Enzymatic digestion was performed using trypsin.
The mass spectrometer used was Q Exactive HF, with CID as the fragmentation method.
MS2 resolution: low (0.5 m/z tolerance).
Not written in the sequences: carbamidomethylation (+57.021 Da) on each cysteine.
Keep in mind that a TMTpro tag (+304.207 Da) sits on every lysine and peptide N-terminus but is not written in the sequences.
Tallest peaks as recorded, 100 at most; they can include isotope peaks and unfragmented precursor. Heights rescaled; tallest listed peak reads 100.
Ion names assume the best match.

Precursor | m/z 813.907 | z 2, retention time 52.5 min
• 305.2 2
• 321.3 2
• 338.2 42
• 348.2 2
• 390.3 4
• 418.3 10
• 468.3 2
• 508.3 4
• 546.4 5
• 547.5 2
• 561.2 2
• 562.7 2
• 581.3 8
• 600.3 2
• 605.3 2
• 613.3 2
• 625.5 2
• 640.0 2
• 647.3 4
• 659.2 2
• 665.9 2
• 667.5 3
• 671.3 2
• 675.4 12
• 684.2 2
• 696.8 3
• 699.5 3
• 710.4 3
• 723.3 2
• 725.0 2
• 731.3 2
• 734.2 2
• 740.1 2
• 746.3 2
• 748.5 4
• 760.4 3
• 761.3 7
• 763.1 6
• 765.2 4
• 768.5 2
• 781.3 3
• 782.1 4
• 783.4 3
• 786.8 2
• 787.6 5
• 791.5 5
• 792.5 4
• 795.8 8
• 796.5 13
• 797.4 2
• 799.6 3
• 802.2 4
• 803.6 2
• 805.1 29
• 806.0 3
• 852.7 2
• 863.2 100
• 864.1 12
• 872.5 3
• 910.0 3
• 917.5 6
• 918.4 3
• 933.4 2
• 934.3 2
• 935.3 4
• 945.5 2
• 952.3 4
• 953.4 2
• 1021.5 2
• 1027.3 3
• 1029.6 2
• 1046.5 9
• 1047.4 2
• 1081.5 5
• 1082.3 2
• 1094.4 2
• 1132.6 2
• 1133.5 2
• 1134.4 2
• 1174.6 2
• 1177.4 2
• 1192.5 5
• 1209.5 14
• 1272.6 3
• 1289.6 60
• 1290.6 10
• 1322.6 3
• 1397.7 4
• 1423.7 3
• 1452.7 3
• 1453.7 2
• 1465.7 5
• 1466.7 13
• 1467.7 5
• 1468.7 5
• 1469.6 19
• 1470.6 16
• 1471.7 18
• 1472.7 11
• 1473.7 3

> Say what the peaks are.
338.2 -> y2, 581.3 -> y4, 710.4 -> y5, 1081.5 -> y8, 1209.5 -> y9, 605.3 -> y9²⁺, 418.3 -> b1, 546.4 -> b2, 675.4 -> b3, 803.6 -> b4, 917.5 -> b5, 1046.5 -> b6, 1174.6 -> b7, 1289.6 -> b8, 1452.7 -> b9, 935.3 -> y7-NH3, 1192.5 -> y9-NH3, 1272.6 -> b8-NH3, 390.3 -> a1, 805.1 -> precursor-H2O²⁺, 547.5 -> b2 isotope, 918.4 -> b5 isotope, 1047.4 -> b6 isotope, 1082.3 -> y8 isotope, 1290.6 -> b8 isotope, 1453.7 -> b9 isotope

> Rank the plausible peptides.
IQEQNEQDYR, 0.99